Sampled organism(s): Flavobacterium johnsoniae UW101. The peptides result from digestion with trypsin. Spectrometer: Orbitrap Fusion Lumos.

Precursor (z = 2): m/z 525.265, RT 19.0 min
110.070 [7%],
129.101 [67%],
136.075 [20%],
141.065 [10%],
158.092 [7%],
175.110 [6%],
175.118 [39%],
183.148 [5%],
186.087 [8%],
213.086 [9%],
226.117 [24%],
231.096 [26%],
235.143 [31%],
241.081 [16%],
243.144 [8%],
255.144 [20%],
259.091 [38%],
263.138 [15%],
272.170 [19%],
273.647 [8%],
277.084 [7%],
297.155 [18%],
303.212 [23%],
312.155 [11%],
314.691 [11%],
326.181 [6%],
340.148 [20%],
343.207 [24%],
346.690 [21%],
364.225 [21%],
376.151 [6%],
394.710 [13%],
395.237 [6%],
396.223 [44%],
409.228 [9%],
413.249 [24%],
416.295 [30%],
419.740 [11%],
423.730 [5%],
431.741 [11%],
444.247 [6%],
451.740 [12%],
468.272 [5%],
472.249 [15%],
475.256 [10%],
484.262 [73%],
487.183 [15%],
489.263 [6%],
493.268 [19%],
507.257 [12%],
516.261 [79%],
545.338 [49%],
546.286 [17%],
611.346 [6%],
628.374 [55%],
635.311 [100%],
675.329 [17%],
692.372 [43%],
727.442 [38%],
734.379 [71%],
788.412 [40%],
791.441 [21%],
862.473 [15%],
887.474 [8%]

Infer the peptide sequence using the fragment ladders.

At charge 2+, a precursor m/z of 525.265 gives a neutral mass of 1048.515 Da.

The y ladder begins at 19.018 (water plus a proton) and is read from the C-terminus:
y1 175.118: +156.100 = R
y2 303.212: +128.094 = K
y3 416.295: +113.083 = L/I
y4 545.338: +129.043 = E
y5 692.372: +147.034 = M(+15.99)
y6 791.441: +99.069 = V
From the last y ion to the whole peptide (MH+): 258.08 = a mass that would fit E + E

Combined: <gap 258.08>VM(ox)ELKR. These steps give only the mass of each gap. L is written for L/I.

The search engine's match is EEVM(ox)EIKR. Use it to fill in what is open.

The gap of 258.08 is EE, calculated 258.085.
Calculated mass 1048.522 Da; observed 1048.515 Da.

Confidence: 0.99
Peak assignments:
  175.118 y1
  303.212 y2
  416.295 y3
  545.338 y4
  692.372 y5
  346.690 y5++
  791.441 y6
  396.223 y6++
  259.091 b2
  158.092 y1-NH3
  628.374 y5-CH4SO
  314.691 y5-CH4SO++
  727.442 y6-CH4SO
  364.225 y6-CH4SO++
  451.740 y7-H2O++
  241.081 b2-H2O
  340.148 b3-H2O
  487.183 b4-H2O
  231.096 a2
  493.268 precursor-CH4SO++
  516.261 precursor-H2O++
  376.151 int(EVM(ox))
Looks chimeric with: ANKVYEAPR (2+, m/z 524.28): b2 186.087, y2 272.170, y3 343.207, b4 413.249, y4 472.249, y5 635.311, y6 734.379, y7 862.473